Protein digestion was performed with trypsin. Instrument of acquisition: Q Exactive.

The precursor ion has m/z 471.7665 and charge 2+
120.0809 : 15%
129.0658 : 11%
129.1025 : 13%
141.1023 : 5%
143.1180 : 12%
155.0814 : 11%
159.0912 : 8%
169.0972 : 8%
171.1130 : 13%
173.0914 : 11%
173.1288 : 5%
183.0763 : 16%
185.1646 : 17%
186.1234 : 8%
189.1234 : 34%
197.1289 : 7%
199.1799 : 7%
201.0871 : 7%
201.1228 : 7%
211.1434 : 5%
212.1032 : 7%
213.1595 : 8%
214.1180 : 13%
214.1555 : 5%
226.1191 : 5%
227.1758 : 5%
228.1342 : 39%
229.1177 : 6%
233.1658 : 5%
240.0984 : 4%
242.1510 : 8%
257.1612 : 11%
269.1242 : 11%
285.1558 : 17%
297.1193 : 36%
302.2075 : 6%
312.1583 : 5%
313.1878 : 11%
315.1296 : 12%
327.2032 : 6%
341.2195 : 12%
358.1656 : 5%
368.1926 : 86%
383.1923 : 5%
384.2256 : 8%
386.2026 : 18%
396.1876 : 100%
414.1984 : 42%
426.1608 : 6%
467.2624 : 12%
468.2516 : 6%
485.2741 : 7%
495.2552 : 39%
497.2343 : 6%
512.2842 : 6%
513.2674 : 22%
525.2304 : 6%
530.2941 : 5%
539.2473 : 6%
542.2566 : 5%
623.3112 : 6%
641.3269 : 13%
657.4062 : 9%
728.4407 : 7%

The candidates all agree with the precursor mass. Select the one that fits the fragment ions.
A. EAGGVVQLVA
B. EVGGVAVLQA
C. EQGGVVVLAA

The answer is A, EAGGVVQLVA. A count of matched b and y ions gives 7 for A, 2 for B and 1 for C.

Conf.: 99%
Ions assigned: y2-H2O = 171.1130, a2 = 173.0914, b2-H2O = 183.0763, y2 = 189.1234, b2 = 201.0871, int. GGV = 214.1180, b3-H2O = 240.0984, int. AGGV = 285.1558, b4-H2O = 297.1193, y3 = 302.2075, int. GGVV = 313.1878, b4 = 315.1296, int. VVQ = 327.2032, int. VQL = 341.2195, int. GVVQ = 384.2256, a5 = 386.2026, b5-H2O = 396.1876, b5 = 414.1984, a6 = 485.2741, b6-H2O = 495.2552, b6 = 513.2674, b7-H2O = 623.3112, b7 = 641.3269